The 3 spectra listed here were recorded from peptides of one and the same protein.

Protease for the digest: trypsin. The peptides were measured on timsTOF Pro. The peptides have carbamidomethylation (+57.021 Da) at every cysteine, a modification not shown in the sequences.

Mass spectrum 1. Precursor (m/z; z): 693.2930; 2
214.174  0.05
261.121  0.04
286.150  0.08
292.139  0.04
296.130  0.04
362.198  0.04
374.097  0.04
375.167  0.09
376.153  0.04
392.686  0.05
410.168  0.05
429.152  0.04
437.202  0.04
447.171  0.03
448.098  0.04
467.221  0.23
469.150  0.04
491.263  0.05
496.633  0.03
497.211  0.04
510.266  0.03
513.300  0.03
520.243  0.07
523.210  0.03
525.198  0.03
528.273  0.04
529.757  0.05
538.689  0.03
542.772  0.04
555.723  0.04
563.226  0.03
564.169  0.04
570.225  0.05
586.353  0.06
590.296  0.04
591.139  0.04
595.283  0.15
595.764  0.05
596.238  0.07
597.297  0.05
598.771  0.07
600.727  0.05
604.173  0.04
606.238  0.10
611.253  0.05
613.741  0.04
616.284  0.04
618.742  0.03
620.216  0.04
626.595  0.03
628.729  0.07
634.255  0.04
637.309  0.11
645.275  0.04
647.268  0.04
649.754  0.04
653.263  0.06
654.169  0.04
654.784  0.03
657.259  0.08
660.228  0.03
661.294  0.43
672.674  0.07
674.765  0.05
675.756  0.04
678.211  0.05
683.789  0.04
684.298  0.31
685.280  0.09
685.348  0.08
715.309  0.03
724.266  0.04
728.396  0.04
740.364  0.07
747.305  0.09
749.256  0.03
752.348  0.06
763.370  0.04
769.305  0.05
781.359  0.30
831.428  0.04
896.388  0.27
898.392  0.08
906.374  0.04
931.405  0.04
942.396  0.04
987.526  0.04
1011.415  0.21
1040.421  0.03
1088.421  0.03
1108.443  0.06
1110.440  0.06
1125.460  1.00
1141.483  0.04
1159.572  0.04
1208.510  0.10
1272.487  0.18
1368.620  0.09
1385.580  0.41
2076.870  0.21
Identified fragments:
  1125.46 y8
  661.29 prec-CH4SO++
  1385.58 prec
  684.30 prec-H2O++
  781.36 y5
  896.39 y6
  467.22 y3
  1011.42 y7
  1272.49 y9
  595.28 y4
  375.17 b3
  286.15 y2-H2O
  1108.44 y8-NH3
  497.21 y7-H2O++
  563.23 y8++
Best match: LM[Oxidation]NDDWQYER
How sure: 99%

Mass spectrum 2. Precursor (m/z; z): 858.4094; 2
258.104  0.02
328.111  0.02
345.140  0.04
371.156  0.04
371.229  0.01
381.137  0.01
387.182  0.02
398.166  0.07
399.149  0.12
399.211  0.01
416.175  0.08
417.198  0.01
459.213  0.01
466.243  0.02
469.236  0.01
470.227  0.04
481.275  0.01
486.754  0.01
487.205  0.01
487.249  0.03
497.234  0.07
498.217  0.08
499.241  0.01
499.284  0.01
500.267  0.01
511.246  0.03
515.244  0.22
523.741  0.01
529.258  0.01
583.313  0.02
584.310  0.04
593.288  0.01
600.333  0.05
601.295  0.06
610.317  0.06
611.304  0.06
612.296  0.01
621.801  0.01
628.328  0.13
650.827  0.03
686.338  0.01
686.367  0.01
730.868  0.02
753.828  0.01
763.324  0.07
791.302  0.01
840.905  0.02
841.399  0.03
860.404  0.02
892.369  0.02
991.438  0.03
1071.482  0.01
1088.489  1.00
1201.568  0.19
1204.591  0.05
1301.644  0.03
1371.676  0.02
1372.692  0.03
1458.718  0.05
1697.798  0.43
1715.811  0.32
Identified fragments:
  1088.49 y8
  1715.81 prec
  515.24 b5
  1201.57 y9
  628.33 b6
  399.15 b4-NH3
  498.22 b5-NH3
  416.18 b4
  398.17 b4-H2O
  497.23 b5-H2O
  763.32 y5
  611.30 b6-NH3
  601.30 y9++
  610.32 b6-H2O
  1458.72 y12
  600.33 a6
  345.14 b3
  487.25 a5
  650.83 y10++
  991.44 y7
  328.11 b3-NH3
  258.10 b2
  892.37 y6
  466.24 y3
  1371.68 y11
  686.34 y11++
  1071.48 y8-NH3
  371.23 int. SAVI
Best match: QESAVIPVECHYQR
How sure: 99%

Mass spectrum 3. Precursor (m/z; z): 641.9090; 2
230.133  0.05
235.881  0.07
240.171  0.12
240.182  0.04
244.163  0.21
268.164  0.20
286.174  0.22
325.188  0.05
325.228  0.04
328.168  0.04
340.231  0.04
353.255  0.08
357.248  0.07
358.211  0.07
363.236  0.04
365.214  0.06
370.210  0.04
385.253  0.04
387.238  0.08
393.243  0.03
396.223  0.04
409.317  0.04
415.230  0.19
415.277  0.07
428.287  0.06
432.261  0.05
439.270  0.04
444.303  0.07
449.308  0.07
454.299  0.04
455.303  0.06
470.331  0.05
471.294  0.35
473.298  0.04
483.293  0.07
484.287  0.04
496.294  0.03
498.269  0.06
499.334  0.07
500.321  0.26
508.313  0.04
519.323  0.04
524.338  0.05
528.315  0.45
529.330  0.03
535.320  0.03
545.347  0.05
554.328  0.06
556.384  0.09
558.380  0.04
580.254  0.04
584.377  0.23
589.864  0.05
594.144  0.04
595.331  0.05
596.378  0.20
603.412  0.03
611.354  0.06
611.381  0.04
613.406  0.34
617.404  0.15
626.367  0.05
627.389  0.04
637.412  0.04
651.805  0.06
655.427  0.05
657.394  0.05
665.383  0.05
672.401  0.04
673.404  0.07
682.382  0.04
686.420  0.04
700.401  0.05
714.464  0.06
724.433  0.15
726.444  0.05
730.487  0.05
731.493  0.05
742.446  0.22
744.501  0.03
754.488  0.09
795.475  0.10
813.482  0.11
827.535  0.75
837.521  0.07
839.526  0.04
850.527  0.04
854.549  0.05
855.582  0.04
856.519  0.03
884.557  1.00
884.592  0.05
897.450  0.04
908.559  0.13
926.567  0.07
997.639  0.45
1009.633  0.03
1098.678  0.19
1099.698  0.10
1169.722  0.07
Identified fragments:
  884.56 y8
  827.54 y7
  997.64 y9
  471.29 int. PLFL
  584.38 int. PLFLI
  286.17 b3
  244.16 y2
  268.16 b3-H2O
  415.23 int. GPLF
  1098.68 y10
  617.40 y5
  908.56 b9-H2O
  813.48 b8
  795.48 b8-H2O
  358.21 int. PLF
  357.25 y3
  1169.72 y11
  926.57 b9
  470.33 y4
  730.49 y6
  535.32 b6-H2O
Best match: IATLGPLFLIPK
How sure: 99%

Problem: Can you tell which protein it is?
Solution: Zona pellucida sperm-binding protein 3 (zp3b, A0A6P6JSI6, Carassius auratus).

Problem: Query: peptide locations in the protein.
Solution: QESAVIPVECHYQR (166-179), LMNDDWQYER (211-220), IATLGPLFLIPK (434-445).

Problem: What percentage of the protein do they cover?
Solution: Coverage by residue: 36 of 520 (7%).